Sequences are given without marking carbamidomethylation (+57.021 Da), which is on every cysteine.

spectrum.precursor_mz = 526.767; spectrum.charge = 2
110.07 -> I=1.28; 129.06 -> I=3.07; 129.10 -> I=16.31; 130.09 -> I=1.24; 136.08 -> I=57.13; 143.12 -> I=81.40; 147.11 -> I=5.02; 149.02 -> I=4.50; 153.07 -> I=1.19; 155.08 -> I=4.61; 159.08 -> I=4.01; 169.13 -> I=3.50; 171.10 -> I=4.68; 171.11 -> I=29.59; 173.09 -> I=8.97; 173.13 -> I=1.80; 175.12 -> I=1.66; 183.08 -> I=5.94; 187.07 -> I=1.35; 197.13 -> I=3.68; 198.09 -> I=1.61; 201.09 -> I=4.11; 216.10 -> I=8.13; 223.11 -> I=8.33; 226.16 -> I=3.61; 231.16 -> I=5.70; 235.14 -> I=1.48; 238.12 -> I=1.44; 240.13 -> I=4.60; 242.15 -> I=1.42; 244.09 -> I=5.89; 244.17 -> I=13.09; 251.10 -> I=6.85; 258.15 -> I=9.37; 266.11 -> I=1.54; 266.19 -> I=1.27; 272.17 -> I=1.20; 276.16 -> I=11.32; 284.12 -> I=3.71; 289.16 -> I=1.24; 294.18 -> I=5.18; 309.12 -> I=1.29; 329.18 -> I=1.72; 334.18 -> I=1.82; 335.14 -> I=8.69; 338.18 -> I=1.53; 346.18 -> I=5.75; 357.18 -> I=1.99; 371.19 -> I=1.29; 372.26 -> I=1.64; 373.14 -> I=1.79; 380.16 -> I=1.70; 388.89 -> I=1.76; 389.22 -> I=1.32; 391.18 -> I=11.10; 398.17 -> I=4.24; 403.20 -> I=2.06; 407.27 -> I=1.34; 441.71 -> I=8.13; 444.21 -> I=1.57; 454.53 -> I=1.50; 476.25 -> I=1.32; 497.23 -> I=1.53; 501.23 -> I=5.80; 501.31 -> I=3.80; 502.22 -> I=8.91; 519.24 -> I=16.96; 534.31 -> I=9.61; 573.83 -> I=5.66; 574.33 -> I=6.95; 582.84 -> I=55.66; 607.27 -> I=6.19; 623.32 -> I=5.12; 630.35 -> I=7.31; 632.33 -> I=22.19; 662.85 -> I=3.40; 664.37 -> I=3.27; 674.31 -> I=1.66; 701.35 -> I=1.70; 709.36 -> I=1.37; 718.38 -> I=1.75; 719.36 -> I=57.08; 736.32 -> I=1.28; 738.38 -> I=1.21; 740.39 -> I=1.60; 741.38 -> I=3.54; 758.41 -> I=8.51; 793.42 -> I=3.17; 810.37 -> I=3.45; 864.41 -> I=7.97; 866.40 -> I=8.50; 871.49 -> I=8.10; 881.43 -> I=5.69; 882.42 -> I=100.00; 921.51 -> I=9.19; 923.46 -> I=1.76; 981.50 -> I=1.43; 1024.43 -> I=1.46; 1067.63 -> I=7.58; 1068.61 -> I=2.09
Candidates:
- AVYSIQN[Deamidated]EK 98%
Calculated mass: 1051.5186 Da; Explained intensity: 61%; Bonds covered: 8 of 8; Residues the ladder does not order: none
Fragment annotation:
| m/z | ion |
|---|---|
| 129.10 | y1-H2O |
| 130.09 | y1-NH3 |
| 136.08 | immonium Y |
| 143.12 | a2 |
| 147.11 | y1 |
| 171.11 | b2 |
| 216.10 | int. QN[Deamidated]-CO |
| 223.11 | int. YS-CO |
| 242.15 | int. IQ |
| 244.09 | int. QN[Deamidated] |
| 251.10 | int. YS |
| 258.15 | y2-H2O |
| 276.16 | y2 |
| 329.18 | int. SIQ |
| 334.18 | b3 |
| 357.18 | int. IQN[Deamidated] |
| 373.14 | int. QN[Deamidated]E |
| 391.18 | y3 |
| 403.20 | b4-H2O |
| 441.71 | y7^2 |
| 444.21 | int. SIQN[Deamidated] |
| 501.23 | y4-H2O |
| 502.22 | y4-NH3 |
| 519.24 | y4 |
| 632.33 | y5 |
| 701.35 | y6-H2O |
| 719.36 | y6 |
| 864.41 | y7-H2O |
| 882.42 | y7 |
| 981.50 | y8 |

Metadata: Species of origin: Homo sapiens. The peptides result from digestion with trypsin. Precursors were fragmented using HCD.